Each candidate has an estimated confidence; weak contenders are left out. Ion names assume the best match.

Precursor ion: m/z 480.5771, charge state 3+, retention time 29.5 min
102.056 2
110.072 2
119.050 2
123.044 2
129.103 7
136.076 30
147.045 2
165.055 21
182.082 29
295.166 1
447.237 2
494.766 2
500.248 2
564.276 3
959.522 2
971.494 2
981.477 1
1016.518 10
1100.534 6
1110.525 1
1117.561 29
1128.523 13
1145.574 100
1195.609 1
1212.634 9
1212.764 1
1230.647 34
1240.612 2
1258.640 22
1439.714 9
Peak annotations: 102.06 is Imm-E, 136.08 is Imm-Y, 182.08 is y1, 295.17 is y2, 500.25 is b8-NH3++, 564.28 is b9-H2O++, 1016.52 is b8, 1128.52 is b9-NH3, 1230.65 is a10, 1258.64 is b10, 1439.71 is prec
Shortlist: {"KSRERETEELY": "90%"}
Mass error: +2.9 ppm | Protein: Myomegalin (PDE4DIP, Q5VU43) | Organism: Homo sapiens | Order not shown by the fragments: K1-E8

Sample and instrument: organism=Homo sapiens. Sample conditions: extract: MHC class I immunoprecipitated peptides. Take into account that no protease digestion was applied to these peptides. Instrument | orbitrap.